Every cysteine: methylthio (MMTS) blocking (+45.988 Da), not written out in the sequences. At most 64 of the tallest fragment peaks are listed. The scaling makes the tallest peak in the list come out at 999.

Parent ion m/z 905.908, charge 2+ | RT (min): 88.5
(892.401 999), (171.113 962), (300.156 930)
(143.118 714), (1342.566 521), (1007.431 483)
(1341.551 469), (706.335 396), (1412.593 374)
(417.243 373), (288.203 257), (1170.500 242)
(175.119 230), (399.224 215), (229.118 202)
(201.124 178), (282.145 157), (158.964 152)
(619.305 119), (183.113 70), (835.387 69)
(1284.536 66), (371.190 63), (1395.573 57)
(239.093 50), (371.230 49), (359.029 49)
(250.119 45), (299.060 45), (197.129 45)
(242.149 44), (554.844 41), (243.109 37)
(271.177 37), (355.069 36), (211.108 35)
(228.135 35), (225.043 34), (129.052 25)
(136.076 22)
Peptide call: AVEVAGNYDGESSDELR
How sure: very strong
Runners-up: none
Modified residues: none; Chemical formula: C74H115N21O32; Monoisotopic mass: 1809.8017 Da; Explained intensity: 86%; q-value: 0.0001; From protein: Serine-protein kinase ATM (ATM, Q13315); Taxon: Homo sapiens; Neutral mass: 1809.801 Da; Residues whose order the peaks leave open: A1-V2, S13-D14
What each peak is: y1 175.119, y2 288.203, y3 417.243, y5 619.305, y6 706.335, y7 835.387, y8 892.401, y9 1007.431, y10 1170.500, y11 1284.536, y12 1341.551, y13 1412.593, b2 171.113, b3 300.156, b4 399.224, y2-NH3 271.177, y13-NH3 1395.573, b3-H2O 282.145, a2 143.118, a4 371.230, int VE-CO 201.124, int VE-H2O 211.108, int VAG 228.135, int VE 229.118, int AGN 243.109, immonium Y 136.076

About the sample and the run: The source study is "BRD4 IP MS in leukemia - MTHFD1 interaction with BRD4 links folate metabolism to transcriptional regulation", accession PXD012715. Origin (species): Homo sapiens. Experimental condition: strain: MV4-11; material: nuclear extract of leukemia cells; treatment: anti-BRD4 pull-down; extract: BRD4 immunopurification, on-bead digest. The peptides result from digestion with trypsin. Measured on Q Exactive (HCD).